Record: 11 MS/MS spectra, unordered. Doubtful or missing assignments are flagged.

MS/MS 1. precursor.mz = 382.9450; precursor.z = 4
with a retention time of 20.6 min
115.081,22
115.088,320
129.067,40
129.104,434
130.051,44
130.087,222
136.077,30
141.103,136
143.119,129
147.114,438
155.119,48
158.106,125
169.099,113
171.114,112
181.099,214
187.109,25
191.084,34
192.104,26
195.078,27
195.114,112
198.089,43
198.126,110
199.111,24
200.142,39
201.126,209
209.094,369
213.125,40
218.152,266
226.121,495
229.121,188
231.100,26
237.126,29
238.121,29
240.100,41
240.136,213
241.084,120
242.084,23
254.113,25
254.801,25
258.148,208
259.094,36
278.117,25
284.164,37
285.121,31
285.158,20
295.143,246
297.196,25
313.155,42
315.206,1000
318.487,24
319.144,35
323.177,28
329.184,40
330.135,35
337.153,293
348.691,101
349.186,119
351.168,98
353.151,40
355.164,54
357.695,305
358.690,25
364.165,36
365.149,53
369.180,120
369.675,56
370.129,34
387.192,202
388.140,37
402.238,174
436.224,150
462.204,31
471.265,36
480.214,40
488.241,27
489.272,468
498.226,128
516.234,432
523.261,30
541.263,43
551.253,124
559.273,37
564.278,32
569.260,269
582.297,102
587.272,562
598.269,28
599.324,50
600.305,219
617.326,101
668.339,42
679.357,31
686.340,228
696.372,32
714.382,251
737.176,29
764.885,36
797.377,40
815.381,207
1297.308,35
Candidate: KEEEAVEPQSSPAK
How sure: 0.99
Theoretical neutral mass: 1527.7417 Da
Protein match: Gastric inhibitory polypeptide (GIP, P09681)
Measured neutral mass: 1527.751 Da
Annotation:
129.104  y1-H2O
130.087  y1-NH3
141.103  int. PA-CO
143.119  int. AV-CO
147.114  y1
158.106  y3 2+
169.099  int. PA
171.114  int. AV
198.126  int. PQ-CO
200.142  y2-H2O
201.126  y2-NH3
218.152  y2
226.121  int. PQ
229.121  int. VE
231.100  int. EE-CO
240.136  b2-H2O
241.084  int. EE-H2O
242.084  int. EE-H2O iso1
258.148  b2
259.094  int. EE
295.143  int. PQS-H2O
297.196  y3-H2O
313.155  int. PQS
315.206  y3
330.135  int. EEA
337.153  int. EPQ-H2O
348.691  y7-H2O 2+
349.186  y7-NH3 2+
355.164  int. EPQ
357.695  y7 2+
369.180  b3-H2O
370.129  int. EEE-H2O
387.192  b3
388.140  int. EEE
402.238  y4
471.265  y5-H2O
488.241  a4
489.272  y5
498.226  b4-H2O
516.234  b4
559.273  a5
569.260  b5-H2O
587.272  b5
599.324  y6-H2O
600.305  y6-NH3
617.326  y6
668.339  b6-H2O
686.340  b6
696.372  y7-H2O
714.382  y7
764.885  precursor 2+
797.377  b7-H2O
815.381  b7

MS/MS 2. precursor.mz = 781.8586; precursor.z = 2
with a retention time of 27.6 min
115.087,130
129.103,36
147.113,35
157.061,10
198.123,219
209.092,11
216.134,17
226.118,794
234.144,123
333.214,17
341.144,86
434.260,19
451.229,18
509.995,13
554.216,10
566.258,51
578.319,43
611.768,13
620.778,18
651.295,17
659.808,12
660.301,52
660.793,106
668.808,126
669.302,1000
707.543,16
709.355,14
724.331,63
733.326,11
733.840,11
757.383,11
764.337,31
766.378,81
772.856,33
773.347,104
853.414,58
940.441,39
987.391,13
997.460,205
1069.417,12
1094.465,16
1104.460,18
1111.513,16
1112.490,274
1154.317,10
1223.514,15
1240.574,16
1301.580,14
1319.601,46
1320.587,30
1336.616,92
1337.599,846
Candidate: PQPQN(deam)GSSGMGSTVSK
How sure: 0.99
Theoretical neutral mass: 1561.7042 Da
Protein match: Replication protein A 70 kDa DNA-binding subunit (RPA1, P27694)
Measured neutral mass: 1561.703 Da
Annotation:
129.103  y1-H2O
147.113  y1
198.123  a2
209.092  b2-NH3
216.134  y2-H2O
226.118  b2
234.144  y2
333.214  y3
341.144  int. PQN(deam)
434.260  y4
451.229  b4
566.258  b5
578.319  y6
611.768  y13-H2O 2+
620.778  y13 2+
660.301  y14-H2O 2+
660.793  y14-NH3 2+
669.302  y14 2+
709.355  y7
724.331  y15-H2O 2+
733.326  y15 2+
766.378  y8
772.856  precursor-H2O 2+
773.347  precursor-NH3 2+
853.414  y9
940.441  y10
997.460  y11
1112.490  y12
1223.514  y13-NH3
1319.601  y14-H2O
1320.587  y14-NH3
1337.599  y14

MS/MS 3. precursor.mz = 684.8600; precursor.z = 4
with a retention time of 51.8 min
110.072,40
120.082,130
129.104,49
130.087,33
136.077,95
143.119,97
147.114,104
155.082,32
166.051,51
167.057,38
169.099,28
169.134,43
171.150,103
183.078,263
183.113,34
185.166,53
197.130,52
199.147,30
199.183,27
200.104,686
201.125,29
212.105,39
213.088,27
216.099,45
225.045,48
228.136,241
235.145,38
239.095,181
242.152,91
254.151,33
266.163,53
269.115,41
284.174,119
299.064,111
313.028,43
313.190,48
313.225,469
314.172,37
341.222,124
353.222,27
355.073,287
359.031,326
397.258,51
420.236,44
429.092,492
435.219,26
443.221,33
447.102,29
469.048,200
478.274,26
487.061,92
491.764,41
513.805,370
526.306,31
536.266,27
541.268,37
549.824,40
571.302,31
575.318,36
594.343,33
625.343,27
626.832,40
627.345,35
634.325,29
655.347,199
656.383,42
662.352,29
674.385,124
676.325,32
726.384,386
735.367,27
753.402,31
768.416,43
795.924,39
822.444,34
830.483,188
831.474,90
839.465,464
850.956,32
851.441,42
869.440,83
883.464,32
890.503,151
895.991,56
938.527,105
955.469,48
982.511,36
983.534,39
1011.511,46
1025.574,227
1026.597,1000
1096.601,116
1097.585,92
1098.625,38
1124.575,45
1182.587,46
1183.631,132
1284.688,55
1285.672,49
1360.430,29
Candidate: AQIQQFHSQIAAQ(deam)TSASVLAEELHK
How sure: 0.30
Alternatives: AQIQQ(deam)FHSQIAAQTSASVLAEELHK (0.25); AQIQQFHSQ(deam)IAAQTSASVLAEELHK (0.20); AQIQ(deam)QFHSQIAAQTSASVLAEELHK (0.20)
The fragments leave the site open.
Protein match: Kinectin (KTN1, Q86UP2)
Measured neutral mass: 2735.411 Da
Annotation (best match):
110.072  imm. H
120.082  imm. F
129.104  y1-H2O
130.087  y1-NH3
147.114  y1
183.078  b2-NH3
200.104  b2
266.163  y2-H2O
284.174  y2
313.190  b3
314.172  int. LAE
397.258  y3
420.236  y7 2+
526.306  y4
626.832  b11 2+
634.325  y12-NH3 2+
655.347  y5
662.352  b12 2+
726.384  y6
822.444  y7-NH3
839.465  y7
938.527  y8
1025.574  y9
1096.601  y10
1183.631  y11
1284.688  y12

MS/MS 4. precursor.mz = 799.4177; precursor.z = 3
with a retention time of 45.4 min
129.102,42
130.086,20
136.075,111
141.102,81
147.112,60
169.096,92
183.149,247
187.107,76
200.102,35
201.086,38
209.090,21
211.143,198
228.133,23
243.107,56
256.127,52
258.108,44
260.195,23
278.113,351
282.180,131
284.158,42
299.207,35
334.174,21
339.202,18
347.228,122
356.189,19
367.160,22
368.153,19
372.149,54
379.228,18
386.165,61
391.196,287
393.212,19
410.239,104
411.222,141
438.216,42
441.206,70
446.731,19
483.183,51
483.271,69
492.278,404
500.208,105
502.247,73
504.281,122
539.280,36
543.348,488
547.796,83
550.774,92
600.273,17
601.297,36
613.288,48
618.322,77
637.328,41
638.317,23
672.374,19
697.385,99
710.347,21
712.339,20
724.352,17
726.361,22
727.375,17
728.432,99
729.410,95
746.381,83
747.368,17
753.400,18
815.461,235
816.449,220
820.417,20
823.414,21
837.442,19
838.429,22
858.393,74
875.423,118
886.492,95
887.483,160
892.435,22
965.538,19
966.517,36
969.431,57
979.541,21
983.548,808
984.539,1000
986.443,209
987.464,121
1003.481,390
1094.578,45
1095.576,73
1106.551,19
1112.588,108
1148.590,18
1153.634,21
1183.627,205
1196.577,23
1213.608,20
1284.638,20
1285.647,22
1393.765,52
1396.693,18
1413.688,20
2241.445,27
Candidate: YNILNQEQPLAQ(deam)PASGQPVSLK
How sure: 0.99
Theoretical neutral mass: 2395.2383 Da
Protein match: Cell surface A33 antigen (GPA33, Q99795)
Measured neutral mass: 2395.231 Da
Annotation:
129.102  y1-H2O
130.086  y1-NH3
136.075  imm. Y
141.102  int. PA-CO
147.112  y1
169.096  int. PA
183.149  int. PL-CO
187.107  int. VS
201.086  int. AQ(deam)
211.143  int. PL
228.133  int. NI
243.107  int. NQ
256.127  int. PAS
258.108  int. QE
260.195  y2
278.113  b2
282.180  int. PLA
284.158  int. PVS
339.202  int. QPL
347.228  y3
356.189  int. LNQ
368.153  int. QEQ-H2O
372.149  int. NQE
386.165  int. QEQ
391.196  b3
410.239  int. QPLA
411.222  int. PLAQ(deam)
441.206  int. PASGQ
483.271  y10-H2O 2+
492.278  y10 2+
500.208  int. NQEQ
504.281  b4
543.348  y5
547.796  y11-H2O 2+
601.297  b5-NH3
618.322  b5
697.385  y14 2+
728.432  y7
746.381  b6
815.461  y8
858.393  b7-NH3
875.423  b7
886.492  y9
965.538  y10-H2O
966.517  y10-NH3
983.548  y10
1003.481  b8
1094.578  y11-H2O
1112.588  y11
1183.627  y12
1213.608  b10
1393.765  y14
1413.688  b12

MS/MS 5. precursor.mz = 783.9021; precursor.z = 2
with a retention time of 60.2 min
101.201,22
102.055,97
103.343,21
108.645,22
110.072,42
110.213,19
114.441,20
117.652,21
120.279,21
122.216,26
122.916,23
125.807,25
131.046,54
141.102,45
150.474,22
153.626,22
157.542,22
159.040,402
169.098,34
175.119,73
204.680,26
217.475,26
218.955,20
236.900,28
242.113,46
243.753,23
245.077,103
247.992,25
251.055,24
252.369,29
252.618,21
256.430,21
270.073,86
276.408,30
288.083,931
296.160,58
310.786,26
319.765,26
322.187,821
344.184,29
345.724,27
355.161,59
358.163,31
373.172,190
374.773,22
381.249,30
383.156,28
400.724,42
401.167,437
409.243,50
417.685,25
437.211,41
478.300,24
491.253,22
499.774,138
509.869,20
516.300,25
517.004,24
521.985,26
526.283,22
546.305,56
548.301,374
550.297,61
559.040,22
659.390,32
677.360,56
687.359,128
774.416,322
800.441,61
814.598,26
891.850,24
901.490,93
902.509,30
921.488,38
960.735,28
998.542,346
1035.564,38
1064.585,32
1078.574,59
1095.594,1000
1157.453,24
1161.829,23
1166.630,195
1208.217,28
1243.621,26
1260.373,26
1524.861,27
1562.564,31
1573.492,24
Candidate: (carb)-DELAPPTLHLDFR
How sure: 0.99
Theoretical neutral mass: 1565.7838 Da
Protein match: Titin (TTN, Q8WZ42)
Measured neutral mass: 1565.790 Da
Annotation:
102.055  imm. E
110.072  imm. H
131.046  a1
141.102  int. AP-CO
159.040  b1
169.098  int. AP
175.119  y1
270.073  b2-H2O
288.083  b2
296.160  int. PPT
322.187  y2
373.172  a3
383.156  b3-H2O
400.724  y6 2+
401.167  b3
409.243  int. PPTL
437.211  y3
499.774  y8 2+
546.305  int. PPTLH
548.301  y9 2+
550.297  y4
659.390  int. PPTLHL
677.360  int. PTLHLD
687.359  y5
800.441  y6
901.490  y7
998.542  y8
1078.574  y9-NH3
1095.594  y9
1166.630  y10

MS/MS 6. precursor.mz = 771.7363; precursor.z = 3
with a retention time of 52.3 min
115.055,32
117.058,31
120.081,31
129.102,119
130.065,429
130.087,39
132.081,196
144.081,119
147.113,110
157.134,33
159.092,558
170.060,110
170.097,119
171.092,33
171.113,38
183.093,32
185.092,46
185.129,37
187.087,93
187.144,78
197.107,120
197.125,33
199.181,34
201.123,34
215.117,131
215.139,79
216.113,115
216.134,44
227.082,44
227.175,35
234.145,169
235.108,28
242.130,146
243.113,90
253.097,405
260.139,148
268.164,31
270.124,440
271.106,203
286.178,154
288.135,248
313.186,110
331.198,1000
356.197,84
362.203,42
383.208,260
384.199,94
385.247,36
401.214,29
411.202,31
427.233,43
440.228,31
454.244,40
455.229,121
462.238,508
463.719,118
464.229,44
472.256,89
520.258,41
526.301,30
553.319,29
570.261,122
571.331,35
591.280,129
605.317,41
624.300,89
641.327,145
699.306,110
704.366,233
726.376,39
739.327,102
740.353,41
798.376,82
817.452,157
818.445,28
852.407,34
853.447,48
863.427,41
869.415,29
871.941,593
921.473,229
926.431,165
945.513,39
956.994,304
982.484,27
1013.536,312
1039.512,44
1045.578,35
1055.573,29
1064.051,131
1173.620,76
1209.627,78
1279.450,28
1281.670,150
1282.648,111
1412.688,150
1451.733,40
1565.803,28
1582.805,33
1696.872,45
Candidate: WTLAVPGRGSDEVQILEMPSK
How sure: 0.99
Theoretical neutral mass: 2312.1835 Da
Protein match: Guanine nucleotide-binding protein subunit beta-like protein 1 (GNB1L, Q9BYB4)
Measured neutral mass: 2312.187 Da
Annotation:
129.102  y1-H2O
130.087  y1-NH3
147.113  y1
157.134  int. LA-CO
159.092  imm. W
171.113  int. AV
185.092  int. PS
185.129  int. LA
187.144  int. TL-CO
199.181  int. IL-CO
215.139  int. TL
216.134  y2-H2O
227.175  int. IL
234.145  y2
260.139  a2
268.164  int. AVP
270.124  b2-H2O
286.178  int. TLA
288.135  b2
313.186  y3-H2O
331.198  y3
383.208  b3-H2O
385.247  int. TLAV
454.244  b4-H2O
462.238  y4
472.256  b4
553.319  b5-H2O
570.261  int. PGRGSD
591.280  y5
704.366  y6
817.452  y7
853.447  b16-NH3 2+
863.427  y16-NH3 2+
871.941  y16 2+
921.473  y17 2+
945.513  y8
956.994  y18 2+
1013.536  y19 2+
1064.051  y20 2+
1173.620  y10

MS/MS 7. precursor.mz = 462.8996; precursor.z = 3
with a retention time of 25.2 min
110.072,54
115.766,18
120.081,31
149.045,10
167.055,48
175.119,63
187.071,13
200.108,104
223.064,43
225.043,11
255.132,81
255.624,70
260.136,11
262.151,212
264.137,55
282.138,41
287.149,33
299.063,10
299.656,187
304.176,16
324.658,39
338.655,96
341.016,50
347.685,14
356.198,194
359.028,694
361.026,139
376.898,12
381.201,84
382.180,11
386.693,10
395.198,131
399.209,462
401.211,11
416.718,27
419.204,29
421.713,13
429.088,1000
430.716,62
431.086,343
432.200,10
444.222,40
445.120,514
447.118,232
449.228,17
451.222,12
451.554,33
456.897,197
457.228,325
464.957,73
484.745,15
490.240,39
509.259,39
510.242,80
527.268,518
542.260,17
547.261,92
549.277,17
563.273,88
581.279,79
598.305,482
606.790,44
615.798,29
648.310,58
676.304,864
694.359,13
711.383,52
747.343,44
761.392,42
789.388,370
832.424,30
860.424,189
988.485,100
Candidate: FRDAGELAQHSR
How sure: 0.99
Theoretical neutral mass: 1385.6800 Da
Protein match: Zinc finger protein 581 (ZNF581, Q9P0T4)
Measured neutral mass: 1385.677 Da
Annotation:
110.072  imm. H
120.081  imm. F
175.119  y1
187.071  int. DA
200.108  y3 2+
255.132  y4-H2O 2+
255.624  y4-NH3 2+
262.151  y2
264.137  y4 2+
287.149  b2-NH3
299.656  y5 2+
304.176  b2
338.655  b6 2+
347.685  y6-NH3 2+
356.198  y6 2+
381.201  y3-H2O
382.180  y3-NH3
395.198  b7 2+
399.209  y3
419.204  b3
421.713  b8-H2O 2+
430.716  b8 2+
449.228  y8 2+
456.897  precursor-H2O 3+
457.228  precursor-NH3 3+
484.745  y9 2+
490.240  b4
509.259  y4-H2O
510.242  y4-NH3
527.268  y4
542.260  y10 2+
547.261  b5
563.273  b10 2+
581.279  y5-NH3
598.305  y5
606.790  b11 2+
648.310  a6
676.304  b6
694.359  y6-NH3
711.383  y6
761.392  a7
789.388  b7
832.424  a8
860.424  b8
988.485  b9

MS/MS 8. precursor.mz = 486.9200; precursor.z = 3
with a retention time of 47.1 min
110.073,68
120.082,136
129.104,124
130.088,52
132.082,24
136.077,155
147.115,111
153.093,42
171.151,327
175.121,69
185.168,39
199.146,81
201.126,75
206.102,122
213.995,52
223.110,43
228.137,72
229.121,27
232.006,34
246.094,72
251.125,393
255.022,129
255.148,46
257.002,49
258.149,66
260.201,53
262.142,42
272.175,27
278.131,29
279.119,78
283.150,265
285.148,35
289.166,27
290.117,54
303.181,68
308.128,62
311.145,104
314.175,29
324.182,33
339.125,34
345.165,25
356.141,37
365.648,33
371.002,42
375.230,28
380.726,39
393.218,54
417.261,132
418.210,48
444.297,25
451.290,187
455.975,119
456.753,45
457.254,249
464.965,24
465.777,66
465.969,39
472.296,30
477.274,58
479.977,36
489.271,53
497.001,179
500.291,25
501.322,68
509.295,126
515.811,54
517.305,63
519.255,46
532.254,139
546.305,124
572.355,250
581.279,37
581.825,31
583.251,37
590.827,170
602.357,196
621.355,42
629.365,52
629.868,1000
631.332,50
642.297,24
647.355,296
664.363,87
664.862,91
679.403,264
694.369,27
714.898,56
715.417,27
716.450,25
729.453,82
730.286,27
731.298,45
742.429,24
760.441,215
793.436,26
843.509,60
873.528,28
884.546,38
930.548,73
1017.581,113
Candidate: MFYSGLLTEGGRK
How sure: 0.99
Theoretical neutral mass: 1457.7337 Da
Protein match: Nuclear receptor-interacting protein 3 (NRIP3, Q9NQ35)
Measured neutral mass: 1457.738 Da
Annotation:
120.082  imm. F
129.104  y1-H2O
130.088  y1-NH3
136.077  imm. Y
147.115  y1
251.125  a2
258.149  int. SGL
279.119  b2
290.117  int. YSG-H2O
308.128  int. YSG
324.182  y6 2+
380.726  y7 2+
417.261  y4
465.777  y9 2+
500.291  y10-H2O 2+
509.295  y10 2+
546.305  y5
581.825  y11-H2O 2+
590.827  y11 2+
647.355  y6
664.363  y12 2+
664.862  y12 2+ iso1
742.429  y7-H2O
760.441  y7
873.528  y8
930.548  y9
1017.581  y10

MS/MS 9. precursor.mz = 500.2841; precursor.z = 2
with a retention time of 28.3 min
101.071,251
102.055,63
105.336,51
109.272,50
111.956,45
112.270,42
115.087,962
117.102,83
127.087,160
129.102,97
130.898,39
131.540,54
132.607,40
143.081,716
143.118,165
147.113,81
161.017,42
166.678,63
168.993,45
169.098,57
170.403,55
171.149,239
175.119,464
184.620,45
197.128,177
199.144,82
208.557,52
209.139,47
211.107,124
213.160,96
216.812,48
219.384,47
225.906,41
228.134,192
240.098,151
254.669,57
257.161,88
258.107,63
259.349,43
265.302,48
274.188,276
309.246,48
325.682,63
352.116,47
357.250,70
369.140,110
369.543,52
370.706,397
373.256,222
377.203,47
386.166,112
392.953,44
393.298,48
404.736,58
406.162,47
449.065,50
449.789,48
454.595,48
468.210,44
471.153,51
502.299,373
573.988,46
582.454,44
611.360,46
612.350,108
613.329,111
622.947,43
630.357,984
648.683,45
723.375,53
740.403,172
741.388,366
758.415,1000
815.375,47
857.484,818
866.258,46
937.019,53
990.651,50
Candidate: (carb)-VVQQEVVR
How sure: 0.99
Theoretical neutral mass: 998.5509 Da
Protein match: Periplakin (PPL, O60437)
Measured neutral mass: 998.554 Da
Annotation:
101.071  imm. Q
102.055  imm. E
115.087  a1
143.081  b1
171.149  int. VV-CO
175.119  y1
199.144  int. VV
228.134  int. VQ
240.098  int. QE-H2O
257.161  y2-NH3
258.107  int. QE
274.188  y2
370.706  y6-H2O 2+
373.256  y3
386.166  int. QQE
502.299  y4
612.350  y5-H2O
613.329  y5-NH3
630.357  y5
740.403  y6-H2O
741.388  y6-NH3
758.415  y6
857.484  y7

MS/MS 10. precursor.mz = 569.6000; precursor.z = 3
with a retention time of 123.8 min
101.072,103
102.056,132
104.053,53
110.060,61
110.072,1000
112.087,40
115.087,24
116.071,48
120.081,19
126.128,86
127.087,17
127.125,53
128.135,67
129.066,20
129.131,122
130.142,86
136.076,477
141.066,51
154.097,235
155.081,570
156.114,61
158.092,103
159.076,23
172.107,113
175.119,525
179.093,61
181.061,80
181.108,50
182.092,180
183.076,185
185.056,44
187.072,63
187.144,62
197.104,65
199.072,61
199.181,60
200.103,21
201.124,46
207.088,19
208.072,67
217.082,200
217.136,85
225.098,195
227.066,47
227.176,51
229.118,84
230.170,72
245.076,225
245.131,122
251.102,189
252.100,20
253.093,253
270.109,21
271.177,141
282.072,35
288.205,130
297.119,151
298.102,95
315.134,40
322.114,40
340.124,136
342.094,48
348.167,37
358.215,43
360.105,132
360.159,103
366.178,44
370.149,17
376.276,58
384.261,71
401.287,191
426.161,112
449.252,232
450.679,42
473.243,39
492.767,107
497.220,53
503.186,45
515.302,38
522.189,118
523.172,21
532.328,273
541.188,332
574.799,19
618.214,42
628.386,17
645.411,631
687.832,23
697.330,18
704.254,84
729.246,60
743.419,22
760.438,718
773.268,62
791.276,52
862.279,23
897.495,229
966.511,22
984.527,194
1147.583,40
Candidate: QADEDYSHDLMLLR picked at isotope +1
How sure: 0.90
Theoretical neutral mass: 1704.7777 Da
Protein match: Kallikrein-1 (KLK1, P06870)
Measured neutral mass: 1705.778 Da (M+1 peak)
Annotation:
101.072  a1
102.056  imm. E
104.053  imm. M
110.072  imm. H
112.087  imm. R-NH3
136.076  imm. Y
158.092  y1-NH3
159.076  int. AD-CO
172.107  a2
175.119  y1
182.092  b2-H2O
183.076  b2-NH3
187.072  int. AD
197.104  int. SH-CO
199.181  int. LL-CO
200.103  b2
201.124  int. DL-CO
207.088  int. SH-H2O
217.082  int. DE-CO
217.136  int. LM-CO
225.098  int. SH
227.066  int. DE-H2O
227.176  int. LL
229.118  int. DL
245.076  int. DE
245.131  int. LM
251.102  int. YS
253.093  int. HD
271.177  y2-NH3
288.205  y2
297.119  b3-H2O
298.102  b3-NH3
315.134  b3
322.114  int. SHD-H2O
340.124  int. SHD
342.094  int. DED-H2O
358.215  int. LML
360.105  int. DED
360.159  int. DLM
366.178  int. HDL
384.261  y3-NH3
401.287  y3
426.161  b4-H2O
449.252  y7 2+
473.243  int. DLML
492.767  y8 2+
497.220  int. HDLM
503.186  int. DYSH
515.302  y4-NH3
522.189  b9-H2O 2+
532.328  y4
541.188  b5-H2O
628.386  y5-NH3
645.411  y5
704.254  b6-H2O
743.419  y6-NH3
760.438  y6
791.276  b7-H2O
897.495  y7
966.511  y8-H2O
984.527  y8
1147.583  y9

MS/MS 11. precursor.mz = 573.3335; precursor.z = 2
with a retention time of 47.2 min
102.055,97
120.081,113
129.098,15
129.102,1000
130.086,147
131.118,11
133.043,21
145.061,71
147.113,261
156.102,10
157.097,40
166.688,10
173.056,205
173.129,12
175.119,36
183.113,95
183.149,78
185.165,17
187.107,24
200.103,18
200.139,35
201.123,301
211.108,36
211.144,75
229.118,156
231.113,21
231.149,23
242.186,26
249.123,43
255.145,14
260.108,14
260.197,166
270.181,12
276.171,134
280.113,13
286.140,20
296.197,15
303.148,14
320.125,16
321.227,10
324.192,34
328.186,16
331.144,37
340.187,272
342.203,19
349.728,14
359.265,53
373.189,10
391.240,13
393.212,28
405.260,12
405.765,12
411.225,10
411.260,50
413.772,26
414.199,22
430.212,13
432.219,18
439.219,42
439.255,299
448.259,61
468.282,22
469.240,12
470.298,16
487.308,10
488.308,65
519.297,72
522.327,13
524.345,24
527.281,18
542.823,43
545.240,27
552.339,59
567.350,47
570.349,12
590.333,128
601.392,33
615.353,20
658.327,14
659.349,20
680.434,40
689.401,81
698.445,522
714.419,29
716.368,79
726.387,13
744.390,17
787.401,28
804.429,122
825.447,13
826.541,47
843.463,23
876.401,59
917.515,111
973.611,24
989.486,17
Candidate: (carb)-EFKPIEVLK
How sure: 0.99
Theoretical neutral mass: 1144.6492 Da
Protein match: Titin (TTN, Q8WZ42)
Measured neutral mass: 1144.652 Da
Annotation:
102.055  imm. E
120.081  imm. F
129.102  y1-H2O
130.086  y1-NH3
145.061  a1
147.113  y1
173.056  b1
242.186  y2-H2O
260.197  y2
320.125  b2
324.192  int. IEV-H2O
340.187  int. PIE
342.203  int. IEV
349.728  y6 2+
359.265  y3
405.260  y7-NH3 2+
405.765  y7-NH3 2+ iso1
413.772  y7 2+
430.212  b3-H2O
439.255  int. PIEV
468.282  int. KPIE
470.298  y4-H2O
487.308  y8 2+
488.308  y4
552.339  int. PIEVL
601.392  y5
680.434  y6-H2O
698.445  y6
787.401  b6
826.541  y7
973.611  y8

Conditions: Biological source: Homo sapiens. The protease here was trypsin. Peptides were fragmented with HCD.